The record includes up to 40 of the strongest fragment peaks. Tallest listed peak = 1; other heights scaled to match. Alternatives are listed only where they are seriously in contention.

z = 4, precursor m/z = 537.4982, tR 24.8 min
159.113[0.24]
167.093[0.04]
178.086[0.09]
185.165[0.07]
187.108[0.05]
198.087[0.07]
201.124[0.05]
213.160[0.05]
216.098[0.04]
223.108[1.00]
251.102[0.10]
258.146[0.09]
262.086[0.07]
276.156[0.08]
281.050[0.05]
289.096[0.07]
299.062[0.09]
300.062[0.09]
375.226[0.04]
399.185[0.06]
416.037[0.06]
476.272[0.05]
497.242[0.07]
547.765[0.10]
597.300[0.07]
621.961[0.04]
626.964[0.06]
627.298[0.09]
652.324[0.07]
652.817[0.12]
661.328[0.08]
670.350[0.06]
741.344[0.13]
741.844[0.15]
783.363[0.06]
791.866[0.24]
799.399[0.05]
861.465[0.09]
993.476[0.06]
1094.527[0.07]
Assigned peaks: internal SV-28 159.113, internal SV 187.108, internal QS-18 198.087, internal VT 201.124, internal QS 216.098, a2 223.108, b2 251.102, y2-18 258.146, internal TC(cam) 262.086, y2 276.156, internal C(cam)Q 289.096, y3 375.226, y4 476.272, y8^2+ 497.242, y9^2+ 547.765, y10^2+ 597.300, y11-18^2+ 652.324, y11-17^2+ 652.817, y11^2+ 661.328, y6 670.350, y12^2+ 741.344, y12^2+ isotope 741.844, y13-17^2+ 783.363, y13^2+ 791.866, y7 799.399, y8 993.476, y9 1094.527
Leading candidate: SYQSVTC(cam)QVTH(cam)EGHTVEK
Confidence in the match: favoured, 80%

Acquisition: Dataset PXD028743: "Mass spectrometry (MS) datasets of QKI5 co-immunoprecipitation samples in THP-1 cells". The origin of the sample is Homo sapiens. Experimental condition: strain: THP-1; material: nuclear lysate; treatment: IgG control immunoprecipitation. The sample was digested using trypsin. Peptides were fragmented with HCD and the spectra were recorded on Q Exactive.